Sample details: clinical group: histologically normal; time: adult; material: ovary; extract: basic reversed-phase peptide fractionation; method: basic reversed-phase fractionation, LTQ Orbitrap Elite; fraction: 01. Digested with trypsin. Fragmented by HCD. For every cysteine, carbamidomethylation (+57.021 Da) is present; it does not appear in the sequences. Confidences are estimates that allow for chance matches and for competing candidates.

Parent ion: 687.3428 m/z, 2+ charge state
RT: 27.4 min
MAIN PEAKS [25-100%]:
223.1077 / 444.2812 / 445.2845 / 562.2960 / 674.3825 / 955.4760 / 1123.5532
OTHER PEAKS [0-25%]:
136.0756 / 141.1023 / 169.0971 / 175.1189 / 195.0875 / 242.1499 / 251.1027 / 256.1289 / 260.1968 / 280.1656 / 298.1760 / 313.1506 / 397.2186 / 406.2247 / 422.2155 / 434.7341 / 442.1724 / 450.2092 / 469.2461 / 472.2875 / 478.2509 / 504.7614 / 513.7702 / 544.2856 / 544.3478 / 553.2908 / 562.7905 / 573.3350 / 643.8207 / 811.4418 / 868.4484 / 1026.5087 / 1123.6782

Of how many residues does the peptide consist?
It has 13 residues.

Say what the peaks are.
136.0756	Imm-Y
141.1023	int. PA-CO
169.0971	int. PA
175.1189	y1
195.0875	int. GH
223.1077	a2
251.1027	b2
256.1289	int. PAS
280.1656	int. PLS-H2O
298.1760	int. PLS
313.1506	int. PASG
397.2186	y7-H2O++
406.2247	y7++
434.7341	y8++
450.2092	int. PASGH
469.2461	y9-H2O++
472.2875	y4
478.2509	y9++
504.7614	y10-H2O++
513.7702	y10++
553.2908	y11-H2O++
562.2960	y11++
573.3350	y5
674.3825	y6
811.4418	y7

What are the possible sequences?
SYPASGHTTPLSR (99%)

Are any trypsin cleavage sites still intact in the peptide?
No missed sites.

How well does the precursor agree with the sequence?
Calc. m/z 687.3440, error -1.8 ppm.

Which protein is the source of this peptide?
Nidogen-2 (NID2, Q14112), residues 448 to 460.

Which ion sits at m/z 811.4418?
mz=811.4418; ion=y7; description=the last 7 residues (HTTPLSR), charge 1+